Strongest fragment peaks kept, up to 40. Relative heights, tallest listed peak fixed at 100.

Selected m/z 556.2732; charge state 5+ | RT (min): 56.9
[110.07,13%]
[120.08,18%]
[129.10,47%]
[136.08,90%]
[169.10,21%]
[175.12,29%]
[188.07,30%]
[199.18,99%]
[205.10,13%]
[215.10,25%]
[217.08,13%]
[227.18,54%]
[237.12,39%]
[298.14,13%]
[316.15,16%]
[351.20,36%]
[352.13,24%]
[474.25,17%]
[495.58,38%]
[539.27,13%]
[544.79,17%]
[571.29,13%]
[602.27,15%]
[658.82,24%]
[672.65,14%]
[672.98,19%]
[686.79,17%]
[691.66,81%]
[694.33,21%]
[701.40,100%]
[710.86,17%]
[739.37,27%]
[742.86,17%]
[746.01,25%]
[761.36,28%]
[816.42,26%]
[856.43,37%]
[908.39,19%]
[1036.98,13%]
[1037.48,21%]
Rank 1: IIVDTYGGSC[Carbamidomethyl]PHGGGAFSGKDPSKVDR, probability 90%
Theoretical neutral mass: 2776.3239 Da
Precursor mass error: +2.1 ppm
Backbone bonds with an ion: 11 of 26
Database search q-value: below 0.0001
Stretches of unproven order: V3-T5, G8-C10, P11-H12, G14-F17, S18-K20, P22-D26
Assigned peaks: 110.07: imm(H), 120.08: imm(F), 136.08: imm(Y), 175.12: y1, 199.18: a2, 215.10: int. VD, 217.08: int. DT, 227.18: b2, 298.14: int. VDT-H2O, 316.15: int. VDT, 351.20: y6²⁺, 474.25: y14³⁺, 544.79: y10²⁺, 571.29: y17³⁺, 672.65: y20³⁺, 672.98: y20³⁺ 13C, 691.66: y21³⁺, 701.40: y6, 710.86: y14²⁺, 739.37: y15²⁺, 746.01: y22³⁺, 816.42: y7, 856.43: y17²⁺, 1036.98: y21²⁺, 1037.48: y21²⁺ 13C

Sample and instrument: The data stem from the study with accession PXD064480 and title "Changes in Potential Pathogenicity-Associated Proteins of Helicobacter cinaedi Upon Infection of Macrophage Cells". The sample originates from Helicobacter cinaedi CCUG 18818 = ATCC BAA-847. Proteins were subjected to digestion with trypsin. Source instrument: Q Exactive HF.